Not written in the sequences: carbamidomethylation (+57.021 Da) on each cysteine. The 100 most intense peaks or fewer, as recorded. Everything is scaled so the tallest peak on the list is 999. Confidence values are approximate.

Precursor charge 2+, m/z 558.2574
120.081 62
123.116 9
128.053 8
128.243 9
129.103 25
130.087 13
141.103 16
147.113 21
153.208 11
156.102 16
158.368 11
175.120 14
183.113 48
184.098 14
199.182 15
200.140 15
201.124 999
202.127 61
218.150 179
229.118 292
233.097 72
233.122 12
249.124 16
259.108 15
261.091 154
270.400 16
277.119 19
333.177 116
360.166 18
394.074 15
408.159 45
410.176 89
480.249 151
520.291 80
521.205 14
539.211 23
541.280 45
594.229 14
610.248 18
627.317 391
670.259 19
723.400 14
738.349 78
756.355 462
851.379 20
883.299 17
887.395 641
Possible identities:
- DLMEFFDAK | near certain
Theoretical neutral mass: 1114.5005 Da | Explained intensity: 87% | Bonds covered: 7 of 8 | Measured neutral mass: 1114.500 Da | Peptide ends: one end was not made by the enzyme | Residues whose order the peaks leave open: D1-L2
Peak labels: 201.124 = a2; 887.395 = y7; 756.355 = y6; 627.317 = y5; 229.118 = b2; 218.150 = y2; 261.091 = int(ME); 480.249 = y4; 333.177 = y3; 738.349 = y6-H2O; 233.097 = int(ME-CO); 120.081 = immonium F; 202.127 = a2 M+1; 408.159 = int(MEF); 129.103 = y1-H2O; 539.211 = int(EFFD); 147.113 = y1; 277.119 = int(EF); 249.124 = int(EF-CO); 200.140 = y2-H2O; 259.108 = int(EF-H2O); 130.087 = y1-NH3

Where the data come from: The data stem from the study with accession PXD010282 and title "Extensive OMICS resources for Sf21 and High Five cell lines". The study's record names Spodoptera frugiperda and Trichoplusia ni. Sample conditions: strain: High Five; material: cells; extract: tryptic peptides, high pH reversed-phase prefractionated; method: MaxQuant Andromeda peak list, HCD FTMS. Digested with trypsin. Fragment m/z values are singly charged equivalents where a charge could be assigned, and as recorded otherwise.